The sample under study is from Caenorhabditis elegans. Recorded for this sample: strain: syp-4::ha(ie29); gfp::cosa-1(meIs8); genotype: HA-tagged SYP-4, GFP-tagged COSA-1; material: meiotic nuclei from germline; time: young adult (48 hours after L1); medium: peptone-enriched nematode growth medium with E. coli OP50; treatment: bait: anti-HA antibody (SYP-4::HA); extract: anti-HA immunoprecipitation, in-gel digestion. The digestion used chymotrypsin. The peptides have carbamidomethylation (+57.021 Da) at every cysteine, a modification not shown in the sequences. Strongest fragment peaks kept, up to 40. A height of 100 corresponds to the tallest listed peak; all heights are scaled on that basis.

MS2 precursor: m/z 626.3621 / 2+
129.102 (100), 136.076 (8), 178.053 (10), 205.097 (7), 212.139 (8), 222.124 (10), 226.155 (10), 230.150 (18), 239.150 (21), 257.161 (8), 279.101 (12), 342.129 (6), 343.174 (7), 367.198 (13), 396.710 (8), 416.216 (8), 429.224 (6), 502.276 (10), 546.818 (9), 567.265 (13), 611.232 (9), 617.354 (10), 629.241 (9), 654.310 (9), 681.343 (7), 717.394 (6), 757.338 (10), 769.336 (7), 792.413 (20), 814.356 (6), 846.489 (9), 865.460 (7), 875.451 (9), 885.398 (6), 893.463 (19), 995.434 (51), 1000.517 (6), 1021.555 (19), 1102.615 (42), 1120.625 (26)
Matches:
1) ARDHSPKTKVL	99%
Modified residues: none
Calculated monoisotopic mass: 1250.7095 Da
Mass error: +0.1 ppm
Explained intensity: 31%
Source protein: 2-hydroxyacyl-CoA lyase (hacl-1, Q17474)
Location: 498-508
Neutral mass: 1250.710 Da
Ions assigned: 343.174 = b3, 396.710 = b7 2+, 502.276 = b9-H2O 2+, 567.265 = b5, 617.354 = precursor-H2O 2+, 792.413 = b7, 875.451 = b8-H2O, 893.463 = b8, 1021.555 = b9, 1102.615 = b10-H2O, 1120.625 = b10